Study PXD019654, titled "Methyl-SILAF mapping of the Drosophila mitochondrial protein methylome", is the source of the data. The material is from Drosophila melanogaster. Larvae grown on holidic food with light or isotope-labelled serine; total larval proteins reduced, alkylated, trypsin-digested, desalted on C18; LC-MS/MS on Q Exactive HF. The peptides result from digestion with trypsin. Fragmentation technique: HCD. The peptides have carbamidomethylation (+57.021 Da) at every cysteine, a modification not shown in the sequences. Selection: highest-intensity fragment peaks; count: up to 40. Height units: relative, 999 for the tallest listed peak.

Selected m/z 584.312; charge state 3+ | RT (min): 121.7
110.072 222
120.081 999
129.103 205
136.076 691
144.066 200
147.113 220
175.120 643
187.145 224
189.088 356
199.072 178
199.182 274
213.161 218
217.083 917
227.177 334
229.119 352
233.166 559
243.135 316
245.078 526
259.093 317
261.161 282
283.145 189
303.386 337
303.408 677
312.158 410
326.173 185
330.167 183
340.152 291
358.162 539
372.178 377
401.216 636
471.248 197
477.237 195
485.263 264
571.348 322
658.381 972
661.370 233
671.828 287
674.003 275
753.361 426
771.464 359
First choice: DTIFIDSSTISPDLVK [fairly confident, 90%]
Modifications: none | Molecular formula: C78H127N17O28 | Calculated monoisotopic mass: 1749.9036 Da | Protein: 3-hydroxyisobutyrate dehydrogenase, mitochondrial (Hibadh, Q9V8M5) | Protein positions: 113-128 | Taxon: Drosophila melanogaster | Observed mass: 1749.914 Da
Assigned peaks: imm(F) = 120.081; y1-H2O = 129.103; y1 = 147.113; a2 = 189.088; b2-H2O = 199.072; b2 = 217.083; b3-H2O = 312.158; int. PDL = 326.173; b3 = 330.167; b4 = 477.237; y5 = 571.348; y6 = 658.381; y7 = 771.464